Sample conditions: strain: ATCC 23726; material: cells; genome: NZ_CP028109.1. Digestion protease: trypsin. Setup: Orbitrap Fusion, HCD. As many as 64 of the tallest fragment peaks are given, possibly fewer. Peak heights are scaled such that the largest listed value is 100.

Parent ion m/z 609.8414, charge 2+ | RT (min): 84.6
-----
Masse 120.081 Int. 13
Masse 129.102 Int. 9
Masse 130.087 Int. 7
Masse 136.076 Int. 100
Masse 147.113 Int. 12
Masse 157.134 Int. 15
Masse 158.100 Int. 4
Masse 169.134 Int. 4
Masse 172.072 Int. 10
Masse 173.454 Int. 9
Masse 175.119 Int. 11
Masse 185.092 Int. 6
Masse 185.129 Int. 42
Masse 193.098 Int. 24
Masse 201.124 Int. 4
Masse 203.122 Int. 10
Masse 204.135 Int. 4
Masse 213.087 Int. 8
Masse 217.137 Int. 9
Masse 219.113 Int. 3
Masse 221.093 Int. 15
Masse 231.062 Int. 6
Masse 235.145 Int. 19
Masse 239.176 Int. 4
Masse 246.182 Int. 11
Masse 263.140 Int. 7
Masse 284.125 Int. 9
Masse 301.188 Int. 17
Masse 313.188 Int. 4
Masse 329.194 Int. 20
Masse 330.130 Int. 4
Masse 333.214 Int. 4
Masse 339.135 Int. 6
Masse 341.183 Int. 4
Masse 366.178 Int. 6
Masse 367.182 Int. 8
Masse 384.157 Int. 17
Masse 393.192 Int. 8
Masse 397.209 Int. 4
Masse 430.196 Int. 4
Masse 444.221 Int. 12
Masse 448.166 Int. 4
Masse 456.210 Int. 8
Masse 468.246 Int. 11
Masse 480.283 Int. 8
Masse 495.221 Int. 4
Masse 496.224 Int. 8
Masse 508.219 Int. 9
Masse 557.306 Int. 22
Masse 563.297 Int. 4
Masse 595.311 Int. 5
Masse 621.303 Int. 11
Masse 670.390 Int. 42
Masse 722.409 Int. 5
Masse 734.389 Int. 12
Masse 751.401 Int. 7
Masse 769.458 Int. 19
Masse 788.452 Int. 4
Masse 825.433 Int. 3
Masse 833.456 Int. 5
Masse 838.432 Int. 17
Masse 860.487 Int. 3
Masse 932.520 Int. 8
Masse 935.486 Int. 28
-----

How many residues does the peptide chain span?
12 residues in total.

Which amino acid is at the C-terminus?
That is lysine (K).

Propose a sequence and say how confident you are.
IAVPSGVDFSVK
Confidence in the match: 99%

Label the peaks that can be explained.
- 185.129: b2
- 935.486: y9
- 838.432: y8
- 157.134: a2
- 120.081: imm(F)
- 147.113: y1
- 246.182: y2
- 468.246: y9^2
- 129.102: y1-H2O
- 480.283: y4
- 456.210: internal PSGVD
- 751.401: y7
- 130.087: y1-NH3
- 595.311: y5
- 341.183: internal VPSG
- 333.214: y3

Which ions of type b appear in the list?
b2.

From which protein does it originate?
Large ribosomal subunit protein uL6 (rplF, Q8RIH1), residues 9 to 20.

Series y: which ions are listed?
y1, y2, y3, y4, y5, y7, y8 and y9.